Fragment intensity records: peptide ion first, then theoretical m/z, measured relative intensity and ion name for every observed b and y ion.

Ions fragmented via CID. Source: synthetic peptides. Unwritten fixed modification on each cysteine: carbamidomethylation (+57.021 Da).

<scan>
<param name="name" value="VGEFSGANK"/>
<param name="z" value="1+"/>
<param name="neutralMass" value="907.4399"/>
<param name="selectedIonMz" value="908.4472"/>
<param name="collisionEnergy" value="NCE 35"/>
<mz_values>261.156 286.140 332.193 389.214 433.208 476.246 520.240 577.262 623.315 648.299 752.357 762.342 809.379</mz_values>
<intensity_values>2 6 8 39 9 55 4 11 100 25 33 46 23</intensity_values>
<label>"y2" "b3" "y3" "y4" "b4" "y5" "b5" "b6" "y6" "b7" "y7" "b8" "y8"</label>
</scan>

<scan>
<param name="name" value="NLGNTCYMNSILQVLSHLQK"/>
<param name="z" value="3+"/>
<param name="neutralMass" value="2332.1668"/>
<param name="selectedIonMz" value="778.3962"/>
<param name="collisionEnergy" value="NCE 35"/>
<mz_values>228.134 263.161 275.171 285.156 363.219 388.255 399.199 500.246 525.314 533.324 612.346 633.382 660.277 690.404 725.430 755.924 823.340 824.499 837.456 917.471 952.557 954.381 967.995 973.467 1025.016 1030.009 1053.527 1065.641 1094.038 1155.456 1178.726 1265.758 1268.540 1379.801 1381.624 1509.682 1510.841 1673.904 1833.935</mz_values>
<intensity_values>2 1 1 1 1 1 1 1 1 1 2 1 1 1 1 4 1 1 5 12 1 1 17 1 15 1 100 1 1 1 1 1 1 1 1 1 1 1 1</intensity_values>
<label>"b2" "y4^2+" "y2" "b3" "y6^2+" "y3" "b4" "b5" "y4" "y9^2+" "y5" "y11^2+" "b6" "y12^2+" "y6" "y13^2+" "b7" "y7" "y14^2+" "y15^2+" "y8" "b8" "y16^2+" "b17^2+" "y17^2+" "b18^2+" "y18^2+" "y9" "b19^2+" "b10" "y10" "y11" "b11" "y12" "b12" "b13" "y13" "y14" "y15"</label>
</scan>

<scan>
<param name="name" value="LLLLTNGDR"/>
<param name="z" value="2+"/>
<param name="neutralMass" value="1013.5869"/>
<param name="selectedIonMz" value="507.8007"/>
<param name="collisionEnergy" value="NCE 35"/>
<mz_values>175.119 227.175 231.109 281.633 290.146 338.175 340.259 347.167 394.717 451.259 453.344 461.210 554.391 562.258 668.434 675.342 725.456 788.426 840.483 901.510</mz_values>
<intensity_values>1 44 1 1 1 1 34 7 23 4 21 18 8 73 2 57 1 100 2 2</intensity_values>
<label>"y1" "b2" "y4^2+" "y5^2+" "y2" "y6^2+" "b3" "y3" "y7^2+" "y8^2+" "b4" "y4" "b5" "y5" "b6" "y6" "b7" "y7" "b8" "y8"</label>
</scan>

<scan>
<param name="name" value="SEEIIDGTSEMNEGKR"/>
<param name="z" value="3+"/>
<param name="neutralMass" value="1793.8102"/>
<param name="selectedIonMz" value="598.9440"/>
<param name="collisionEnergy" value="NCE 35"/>
<mz_values>175.119 217.082 245.143 302.164 303.214 346.124 360.235 367.684 432.206 459.209 475.722 489.278 526.245 554.756 572.293 603.321 612.270 668.812 687.320 725.354 734.361 744.341 789.875 810.857 845.389 854.396 863.404 950.436 1051.484 1061.463 1108.505 1223.532</mz_values>
<intensity_values>2 11 1 1 1 11 1 1 1 9 2 1 2 9 6 1 28 66 3 37 1 1 100 1 1 1 1 1 1 1 1 1</intensity_values>
<label>"y1" "b2" "y4^2+" "y5^2+" "y2" "b3" "y3" "y6^2+" "y7^2+" "b4" "y8^2+" "y4" "y9^2+" "y10^2+" "b5" "y5" "y11^2+" "y12^2+" "b6" "y13^2+" "y6" "b7" "y14^2+" "b15^2+" "b8" "y15^2+" "y7" "y8" "y9" "b10" "y10" "y11"</label>
</scan>

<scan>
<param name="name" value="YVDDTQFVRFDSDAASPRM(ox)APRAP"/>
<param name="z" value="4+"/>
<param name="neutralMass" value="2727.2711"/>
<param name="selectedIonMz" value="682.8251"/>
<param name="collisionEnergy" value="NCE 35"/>
<mz_values>256.153 263.139 272.150 304.501 333.512 343.209 357.191 378.166 380.870 407.721 419.212 440.262 448.223 456.248 493.193 499.764 511.299 535.282 535.588 562.772 570.801 594.241 620.644 628.314 636.306 658.334 669.667 671.830 690.989 693.820 722.299 729.344 737.336 746.036 763.680 784.378 794.849 796.030 802.878 830.368 848.064 855.743 865.886 869.368 871.743 880.928 911.488 957.929 968.436 998.520 1003.997 1035.979 1069.557 1109.497 1118.550 1124.537 1140.594 1145.016 1176.063 1193.542 1233.577 1255.621 1271.593 1271.605 1386.632 1473.664</mz_values>
<intensity_values>1 54 2 1 1 12 1 11 1 1 3 2 1 3 9 5 1 7 7 9 65 8 18 15 5 3 35 20 5 6 5 7 5 37 9 1 16 9 26 3 1 100 5 5 4 1 2 3 9 1 1 1 1 1 1 5 1 1 1 1 1 1 1 1 1 1</intensity_values>
<label>"y5^2+" "b2" "y7^3+" "y8^3+" "y9^3+" "y3" "y10^3+" "b3" "y11^3+" "y7^2+" "y12^3+" "y4" "y13^3+" "y8^2+" "b4" "y9^2+" "y5" "y10^2+" "y15^3+" "b9^2+" "y11^2+" "b5" "y17^3+" "y12^2+" "b10^2+" "y6" "y18^3+" "y13^2+" "b18^3+" "b11^2+" "b6" "y14^2+" "b12^2+" "y20^3+" "b20^3+" "y21^3+" "b13^2+" "b21^3+" "y15^2+" "b14^2+" "b22^3+" "y23^3+" "b15^2+" "b7" "b23^3+" "y16^2+" "y8" "b17^2+" "b8" "y9" "y18^2+" "b18^2+" "y10" "b19^2+" "y20^2+" "b9" "y11" "b20^2+" "y21^2+" "b21^2+" "y22^2+" "y12" "b22^2+" "b10" "b11" "b12"</label>
</scan>

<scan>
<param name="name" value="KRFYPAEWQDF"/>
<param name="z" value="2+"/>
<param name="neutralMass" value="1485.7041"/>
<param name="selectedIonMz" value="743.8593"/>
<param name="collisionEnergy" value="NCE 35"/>
<mz_values>281.113 285.203 382.216 409.172 432.272 446.737 539.777 595.251 595.335 603.806 661.320 692.388 724.294 763.425 795.331 892.384 892.468 1055.447 1078.547 1202.515 1206.605 1321.632 1358.616</mz_values>
<intensity_values>1 2 1 2 2 1 6 40 40 26 100 2 1 7 1 42 42 1 13 1 3 1 2</intensity_values>
<label>"y2" "b2" "b6^2+" "y3" "b3" "b7^2+" "b8^2+" "y4" "b4" "b9^2+" "b10^2+" "b5" "y5" "b6" "y6" "y7" "b7" "y8" "b8" "y9" "b9" "b10" "y10"</label>
</scan>

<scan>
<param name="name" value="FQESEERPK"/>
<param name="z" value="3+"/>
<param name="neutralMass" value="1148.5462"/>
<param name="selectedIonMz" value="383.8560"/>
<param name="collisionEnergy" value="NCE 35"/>
<mz_values>147.113 200.637 244.166 265.158 276.134 329.680 373.196 400.267 405.177 437.717 453.701 501.746 502.228 529.309 621.251 658.352 745.384 750.294 874.427</mz_values>
<intensity_values>1 3 4 26 29 3 23 4 4 100 4 35 35 5 3 2 1 1 1</intensity_values>
<label>"y1" "y3^2+" "y2" "y4^2+" "b2" "y5^2+" "y6^2+" "y3" "b3" "y7^2+" "b7^2+" "y8^2+" "b8^2+" "y4" "b5" "y5" "y6" "b6" "y7"</label>
</scan>

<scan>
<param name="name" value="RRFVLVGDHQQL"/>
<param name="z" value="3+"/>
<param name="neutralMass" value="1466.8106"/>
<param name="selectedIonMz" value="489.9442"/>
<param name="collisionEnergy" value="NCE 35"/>
<mz_values>157.108 230.643 260.160 263.143 280.177 313.210 320.656 336.719 349.167 386.253 388.219 398.701 455.243 460.278 472.277 504.777 525.278 540.807 559.346 578.311 604.836 640.305 656.362 668.865 672.430 697.326 771.499 796.395 828.520 909.479 943.547 1008.547 1080.606 1155.616</mz_values>
<intensity_values>1 1 10 1 1 1 1 2 1 4 9 4 3 1 100 1 4 97 1 1 88 3 1 18 1 4 1 1 1 1 7 1 1 1</intensity_values>
<label>"b2^2+" "b3^2+" "y2" "y4^2+" "b4^2+" "b2" "y5^2+" "b5^2+" "y6^2+" "b6^2+" "y3" "y7^2+" "y8^2+" "b3" "b8^2+" "y9^2+" "y4" "b9^2+" "b4" "y10^2+" "b10^2+" "y5" "y11^2+" "b11^2+" "b5" "y6" "b6" "y7" "b7" "y8" "b8" "y9" "b9" "y10"</label>
</scan>

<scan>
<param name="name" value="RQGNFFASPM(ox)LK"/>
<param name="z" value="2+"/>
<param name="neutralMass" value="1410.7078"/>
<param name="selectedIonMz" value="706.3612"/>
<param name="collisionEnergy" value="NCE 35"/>
<mz_values>260.197 285.167 331.681 342.188 405.215 407.232 411.206 456.231 503.249 504.285 564.281 576.766 591.317 603.300 628.311 633.308 662.354 750.368 809.423 821.405 908.437 956.491 1005.490 1070.534 1127.555 1152.526 1255.614 1265.609</mz_values>
<intensity_values>7 2 2 1 1 4 1 4 3 44 3 10 17 11 4 9 21 17 6 42 100 2 1 2 3 20 3 20</intensity_values>
<label>"y2" "b2" "y6^2+" "b3" "y7^2+" "y3" "b7^2+" "b4" "b9^2+" "y4" "y10^2+" "b10^2+" "y5" "b5" "y11^2+" "b11^2+" "y6" "b6" "y7" "b7" "b8" "y8" "b9" "y9" "y10" "b10" "y11" "b11"</label>
</scan>

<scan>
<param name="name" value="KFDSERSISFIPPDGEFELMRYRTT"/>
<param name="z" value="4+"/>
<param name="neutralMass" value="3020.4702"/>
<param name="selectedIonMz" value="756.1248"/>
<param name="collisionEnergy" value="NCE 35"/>
<mz_values>221.113 255.129 276.171 276.478 284.140 304.140 314.173 350.845 357.187 377.214 382.190 391.198 406.210 414.213 425.706 449.224 468.231 469.914 470.755 478.230 482.248 502.265 506.573 525.764 535.277 538.924 540.278 540.607 599.299 607.272 608.811 608.970 655.841 673.332 696.379 701.843 704.367 732.360 759.356 763.373 805.742 807.883 810.407 827.419 838.918 848.757 850.405 856.409 877.767 882.428 903.439 912.951 916.110 934.462 940.503 963.489 968.145 976.973 986.485 1030.001 1041.494 1050.521 1069.546 1086.543 1130.059 1163.557 1197.590 1216.614 1241.607 1272.631 1310.674 1316.147 1345.657 1373.661 1401.189 1402.678 1407.727 1517.705 1614.758 1619.806</mz_values>
<intensity_values>1 1 1 1 1 1 1 1 1 1 1 1 1 1 1 1 2 1 2 1 2 1 1 2 1 4 1 1 12 1 3 3 40 4 5 23 6 2 5 1 2 23 3 1 2 5 1 100 5 2 2 3 8 1 1 2 4 1 3 3 2 1 3 1 1 1 2 1 1 1 9 1 1 1 1 1 1 1 1 1</intensity_values>
<label>"y2" "b6^3+" "b2" "y6^3+" "b7^3+" "b5^2+" "y7^3+" "b9^3+" "y8^3+" "y3" "b6^2+" "b3" "y9^3+" "y6^2+" "b7^2+" "y10^3+" "y11^3+" "b12^3+" "y7^2+" "b4" "b8^2+" "b13^3+" "y12^3+" "b9^2+" "y8^2+" "y13^3+" "y4" "b14^3+" "b10^2+" "b5" "y9^2+" "y15^3+" "b11^2+" "y10^2+" "y5" "y11^2+" "b12^2+" "b19^3+" "y12^2+" "b6" "y20^3+" "y13^2+" "b14^2+" "y6" "b15^2+" "y21^3+" "b7" "y14^2+" "y22^3+" "b22^3+" "b16^2+" "y15^2+" "y23^3+" "b23^3+" "y7" "b8" "b24^3+" "b17^2+" "y16^2+" "y17^2+" "b18^2+" "b9" "y8" "y18^2+" "y19^2+" "b20^2+" "b10" "y9" "b21^2+" "y21^2+" "b11" "y22^2+" "y10" "y23^2+" "b23^2+" "y11" "b12" "y12" "y13" "b14"</label>
</scan>